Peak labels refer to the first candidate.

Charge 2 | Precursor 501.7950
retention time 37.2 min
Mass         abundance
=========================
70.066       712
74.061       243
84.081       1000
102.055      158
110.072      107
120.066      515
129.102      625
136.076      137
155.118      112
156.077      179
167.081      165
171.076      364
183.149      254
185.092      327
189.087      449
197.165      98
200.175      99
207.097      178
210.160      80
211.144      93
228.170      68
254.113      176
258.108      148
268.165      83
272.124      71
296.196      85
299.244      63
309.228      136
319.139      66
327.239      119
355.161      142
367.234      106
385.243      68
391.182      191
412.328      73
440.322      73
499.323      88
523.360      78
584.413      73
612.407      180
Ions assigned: 120.07 = y1 +T, 207.10 = y2 +S, 391.18 = y4 +PS, 228.17 = b2 +KV, 327.24 = b3 +V, 440.32 = b4 +I, 612.41 = b6 +TA, 102.06 = y1-H2O, 189.09 = y2-H2O, 210.16 = b2-H2O, 211.14 = b2-NH3, 309.23 = b3-H2O, 523.36 = b5-H2O, 200.18 = a2, 299.24 = a3, 412.33 = a4, 584.41 = a6, 254.11 = int PSS-H2O, 272.12 = int PSS, 385.24 = int VITA, 70.07 = imm(P), 74.06 = imm(T), 84.08 = imm(K-NH3)
Putative peptide: KVVITAPSST, probability 0.99
Mods: none | Chemical formula: C44H79N11O15 | Calculated monoisotopic mass: 1001.5757 Da | Mass error: -0.3 ppm | Backbone bonds with an ion: 6 of 9 | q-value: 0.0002 | Measured neutral mass: 1001.575 Da

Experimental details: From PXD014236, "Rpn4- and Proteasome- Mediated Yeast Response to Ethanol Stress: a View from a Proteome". The sample comes from Saccharomyces cerevisiae. Recorded for this sample: medium: YPD. The digest was prepared with trypsin. The measurements were made on Q Exactive HF.